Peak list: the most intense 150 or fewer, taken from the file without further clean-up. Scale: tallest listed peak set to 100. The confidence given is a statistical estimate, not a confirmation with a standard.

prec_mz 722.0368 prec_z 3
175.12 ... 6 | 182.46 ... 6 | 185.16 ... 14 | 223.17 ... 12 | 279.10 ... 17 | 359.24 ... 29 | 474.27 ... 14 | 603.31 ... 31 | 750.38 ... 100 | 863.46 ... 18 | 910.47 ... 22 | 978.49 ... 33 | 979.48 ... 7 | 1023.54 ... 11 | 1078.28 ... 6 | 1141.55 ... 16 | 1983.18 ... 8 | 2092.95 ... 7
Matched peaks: 175.12 (y1 +R), 359.24 (y3 +IA), 474.27 (y4 +D), 603.31 (y5 +E), 750.38 (y6 +F), 863.46 (y7 +I), 978.49 (y8 +D), 1141.55 (y9 +Y), 910.47 (b7), 1023.54 (b8 +I), 185.16 (a2), 279.10 (internal YD)
Plausible peptides:
1) VLQKYDYIYDIFEDIAR (almost certain, 99%)
Modifications: none; Chemical formula: C102H150N22O30; Calculated mass: 2163.0888 Da; Matched intensity: 87%; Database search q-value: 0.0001; Protein: Translation initiation factor 2 subunit alpha (eIf-2a, A0A060HM31); Residues: 130-146; Taxon: Nitrososphaera viennensis; Neutral mass: 2163.089 Da

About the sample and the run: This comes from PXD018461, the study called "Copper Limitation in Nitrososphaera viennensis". The sample was taken from Nitrososphaera viennensis EN76. The sample: strain: EN76; material: cells; treatment: copper limitation (TETA chelator); time: 13 days; extract: TRIzol protein extract. Digestion was done with trypsin. For these measurements the instrument was Q Exactive Plus. Charge deconvolution was applied to those fragments whose charge was readable.